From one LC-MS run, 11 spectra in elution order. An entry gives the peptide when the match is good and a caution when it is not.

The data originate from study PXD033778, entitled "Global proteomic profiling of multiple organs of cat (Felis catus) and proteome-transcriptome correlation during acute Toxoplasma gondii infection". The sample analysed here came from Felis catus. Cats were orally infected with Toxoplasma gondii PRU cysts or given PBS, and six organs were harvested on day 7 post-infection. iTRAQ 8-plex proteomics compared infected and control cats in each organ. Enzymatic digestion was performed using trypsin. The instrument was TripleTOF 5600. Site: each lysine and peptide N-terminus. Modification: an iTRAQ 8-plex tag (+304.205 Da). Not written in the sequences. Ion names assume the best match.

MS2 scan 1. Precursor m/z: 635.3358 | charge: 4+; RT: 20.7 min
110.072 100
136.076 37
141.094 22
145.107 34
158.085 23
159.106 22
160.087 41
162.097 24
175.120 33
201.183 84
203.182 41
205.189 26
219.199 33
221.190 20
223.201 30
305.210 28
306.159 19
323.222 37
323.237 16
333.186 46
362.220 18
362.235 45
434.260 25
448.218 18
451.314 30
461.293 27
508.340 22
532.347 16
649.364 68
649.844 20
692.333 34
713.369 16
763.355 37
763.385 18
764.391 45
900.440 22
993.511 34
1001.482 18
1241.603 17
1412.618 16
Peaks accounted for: nothing assigned
Peptide matches: unassigned

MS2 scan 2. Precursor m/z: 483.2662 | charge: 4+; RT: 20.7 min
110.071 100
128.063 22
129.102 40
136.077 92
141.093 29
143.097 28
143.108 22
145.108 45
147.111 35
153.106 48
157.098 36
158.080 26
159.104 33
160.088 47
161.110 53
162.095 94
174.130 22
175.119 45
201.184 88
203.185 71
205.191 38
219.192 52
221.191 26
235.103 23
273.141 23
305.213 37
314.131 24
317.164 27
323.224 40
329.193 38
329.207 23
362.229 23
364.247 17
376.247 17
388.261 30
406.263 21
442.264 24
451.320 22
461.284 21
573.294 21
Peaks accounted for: nothing assigned
Peptide matches: unidentified

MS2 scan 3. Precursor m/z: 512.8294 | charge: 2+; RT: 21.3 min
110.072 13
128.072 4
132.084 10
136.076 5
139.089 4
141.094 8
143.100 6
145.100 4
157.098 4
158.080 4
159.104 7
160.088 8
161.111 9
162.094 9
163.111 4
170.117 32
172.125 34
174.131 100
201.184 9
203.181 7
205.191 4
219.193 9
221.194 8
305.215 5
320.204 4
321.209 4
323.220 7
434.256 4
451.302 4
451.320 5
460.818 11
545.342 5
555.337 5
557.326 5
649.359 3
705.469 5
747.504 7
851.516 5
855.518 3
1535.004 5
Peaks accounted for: nothing assigned
Peptide matches: not identified

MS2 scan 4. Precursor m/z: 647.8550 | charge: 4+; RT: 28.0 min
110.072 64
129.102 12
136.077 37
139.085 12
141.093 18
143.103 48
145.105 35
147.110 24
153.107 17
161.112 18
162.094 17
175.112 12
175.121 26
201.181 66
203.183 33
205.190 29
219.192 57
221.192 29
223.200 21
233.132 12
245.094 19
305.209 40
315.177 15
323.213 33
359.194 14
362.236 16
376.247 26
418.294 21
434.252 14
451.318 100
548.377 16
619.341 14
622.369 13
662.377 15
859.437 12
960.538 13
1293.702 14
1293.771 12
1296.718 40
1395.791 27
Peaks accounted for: nothing assigned
Peptide matches: no confident match

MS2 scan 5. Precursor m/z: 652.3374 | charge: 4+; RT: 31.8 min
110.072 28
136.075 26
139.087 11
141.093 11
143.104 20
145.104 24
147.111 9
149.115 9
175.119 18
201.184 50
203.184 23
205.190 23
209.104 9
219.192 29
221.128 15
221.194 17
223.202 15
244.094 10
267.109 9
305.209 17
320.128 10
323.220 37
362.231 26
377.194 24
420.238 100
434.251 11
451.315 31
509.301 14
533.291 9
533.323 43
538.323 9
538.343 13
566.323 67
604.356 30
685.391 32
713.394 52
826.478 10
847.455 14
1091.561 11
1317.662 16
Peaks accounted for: nothing assigned
Peptide matches: none found

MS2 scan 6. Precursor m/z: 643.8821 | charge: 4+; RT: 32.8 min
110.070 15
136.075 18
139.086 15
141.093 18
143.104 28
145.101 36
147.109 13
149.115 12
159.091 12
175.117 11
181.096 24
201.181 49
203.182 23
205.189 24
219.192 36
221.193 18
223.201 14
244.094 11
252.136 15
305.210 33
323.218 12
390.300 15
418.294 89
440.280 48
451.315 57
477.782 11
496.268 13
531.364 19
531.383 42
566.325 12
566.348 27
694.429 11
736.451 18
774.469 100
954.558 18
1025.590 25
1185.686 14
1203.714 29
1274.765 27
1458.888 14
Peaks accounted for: nothing assigned
Peptide matches: no peptide assigned

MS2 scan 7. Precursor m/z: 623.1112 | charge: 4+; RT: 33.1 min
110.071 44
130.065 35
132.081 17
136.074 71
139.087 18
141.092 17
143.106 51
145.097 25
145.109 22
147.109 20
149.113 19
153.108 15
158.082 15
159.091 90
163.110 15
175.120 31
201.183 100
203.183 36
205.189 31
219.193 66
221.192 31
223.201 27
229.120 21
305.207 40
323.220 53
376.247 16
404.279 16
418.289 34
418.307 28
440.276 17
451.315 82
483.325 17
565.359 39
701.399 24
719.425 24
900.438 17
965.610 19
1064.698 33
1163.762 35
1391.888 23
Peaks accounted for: nothing assigned
Peptide matches: unassigned

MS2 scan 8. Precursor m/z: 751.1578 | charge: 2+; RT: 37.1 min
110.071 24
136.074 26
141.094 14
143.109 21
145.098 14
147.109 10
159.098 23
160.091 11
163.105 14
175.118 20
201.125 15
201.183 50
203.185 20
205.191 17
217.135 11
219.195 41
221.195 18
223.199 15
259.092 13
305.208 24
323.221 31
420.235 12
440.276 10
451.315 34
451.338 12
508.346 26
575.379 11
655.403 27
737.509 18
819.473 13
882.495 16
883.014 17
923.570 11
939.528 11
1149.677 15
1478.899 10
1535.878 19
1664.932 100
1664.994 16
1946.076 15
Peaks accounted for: nothing assigned
Peptide matches: unknown

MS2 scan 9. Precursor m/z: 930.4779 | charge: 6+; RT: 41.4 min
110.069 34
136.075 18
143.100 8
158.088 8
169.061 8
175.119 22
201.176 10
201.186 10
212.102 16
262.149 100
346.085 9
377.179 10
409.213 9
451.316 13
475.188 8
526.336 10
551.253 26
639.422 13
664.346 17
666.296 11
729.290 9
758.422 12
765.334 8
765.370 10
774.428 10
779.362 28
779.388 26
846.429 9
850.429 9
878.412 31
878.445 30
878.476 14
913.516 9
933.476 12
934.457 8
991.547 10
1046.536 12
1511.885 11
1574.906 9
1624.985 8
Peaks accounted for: nothing assigned
Peptide matches: none found

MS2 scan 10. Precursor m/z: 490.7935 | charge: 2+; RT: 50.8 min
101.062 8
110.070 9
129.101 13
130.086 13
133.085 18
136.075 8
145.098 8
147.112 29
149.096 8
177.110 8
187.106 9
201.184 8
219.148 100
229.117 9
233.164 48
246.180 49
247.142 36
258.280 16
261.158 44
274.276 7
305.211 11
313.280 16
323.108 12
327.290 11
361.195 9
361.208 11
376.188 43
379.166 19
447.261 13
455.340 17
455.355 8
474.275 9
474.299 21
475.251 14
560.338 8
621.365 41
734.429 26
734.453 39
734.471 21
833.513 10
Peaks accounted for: nothing assigned
Peptide matches: not identified

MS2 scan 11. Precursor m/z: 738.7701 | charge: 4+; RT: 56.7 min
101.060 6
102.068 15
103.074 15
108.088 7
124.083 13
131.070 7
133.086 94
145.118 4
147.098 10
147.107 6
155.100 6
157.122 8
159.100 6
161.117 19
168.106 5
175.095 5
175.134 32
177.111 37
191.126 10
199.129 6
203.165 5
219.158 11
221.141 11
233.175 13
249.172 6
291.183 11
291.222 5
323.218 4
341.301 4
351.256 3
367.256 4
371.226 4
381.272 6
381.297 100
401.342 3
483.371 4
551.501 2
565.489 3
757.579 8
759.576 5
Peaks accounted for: nothing assigned
Peptide matches: not identified